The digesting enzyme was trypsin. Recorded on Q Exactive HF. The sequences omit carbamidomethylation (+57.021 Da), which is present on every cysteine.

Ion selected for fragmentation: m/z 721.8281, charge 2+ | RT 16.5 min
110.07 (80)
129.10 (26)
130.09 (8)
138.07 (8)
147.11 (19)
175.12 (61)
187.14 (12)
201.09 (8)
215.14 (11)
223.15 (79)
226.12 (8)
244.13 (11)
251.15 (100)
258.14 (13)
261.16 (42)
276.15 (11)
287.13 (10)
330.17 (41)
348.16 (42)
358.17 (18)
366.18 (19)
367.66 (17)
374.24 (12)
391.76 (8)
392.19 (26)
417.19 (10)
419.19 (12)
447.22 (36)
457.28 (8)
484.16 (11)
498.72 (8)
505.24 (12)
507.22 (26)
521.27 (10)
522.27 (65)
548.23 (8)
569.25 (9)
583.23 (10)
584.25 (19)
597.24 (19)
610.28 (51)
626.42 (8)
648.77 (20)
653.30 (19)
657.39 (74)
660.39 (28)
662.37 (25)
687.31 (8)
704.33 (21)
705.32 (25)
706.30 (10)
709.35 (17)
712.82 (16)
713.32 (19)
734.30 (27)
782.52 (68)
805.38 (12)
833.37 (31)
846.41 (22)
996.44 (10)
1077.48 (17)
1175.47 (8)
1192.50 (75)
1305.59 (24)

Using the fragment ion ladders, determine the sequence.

Precursor record: m/z 721.8281 | charge 2+ | neutral mass 1441.642 Da.

y fragments, read from the C-terminus, starting with one water and one proton (19.018):
y1 147.11: +128.09 = K
y2 276.15: +129.04 = E
y4 447.22: +171.07 = a mass that would fit G + N
y5 610.28: +163.06 = Y
y6 709.35: +99.07 = V
y7 846.41: +137.06 = H
y9 1077.48: +231.07 = a mass that would fit A + C(+57.02)
y10 1192.50: +115.02 = D
y11 1305.59: +113.09 = L/I
From the end of the y ladder to the whole peptide (MH+): 137.06 = H

Start at 1.007 (a proton) and follow the b series from the N-terminus:
b2 251.15: +250.14 = a mass that would fit H + L/I
b3 366.18: +115.03 = D
b5 597.24: +231.06 = a mass that would fit A + C(+57.02)
b6 734.30: +137.06 = H
b7 833.37: +99.07 = V
b8 996.44: +163.07 = Y

Together the steps give HLD{231.06}HVY{171.07}EK, with each open stretch written as its mass. L is written for L/I.

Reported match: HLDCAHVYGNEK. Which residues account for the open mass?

231.06: C[Carbamidomethyl]A, 231.068 by calculation
171.07: GN, 171.064 by calculation
Total: 1441.641 Da calculated, 1441.642 Da from the precursor.

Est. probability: 0.99
Identified fragments:
  110.07 imm. H
  129.10 y1-H2O
  130.09 y1-NH3
  147.11 y1
  223.15 a2
  251.15 b2
  258.14 y2-H2O
  276.15 y2
  366.18 b3
  367.66 b6++
  417.19 b7++
  447.22 y4
  484.16 internal DCAH
  498.72 b8++
  569.25 a5
  584.25 b10++
  597.24 b5
  610.28 y5
  648.77 b11++
  653.30 y11++
  706.30 a6
  709.35 y6
  712.82 precursor-H2O++
  713.32 precursor-NH3++
  734.30 b6
  805.38 a7
  833.37 b7
  846.41 y7
  996.44 b8
  1077.48 y9
  1175.47 y10-NH3
  1192.50 y10
  1305.59 y11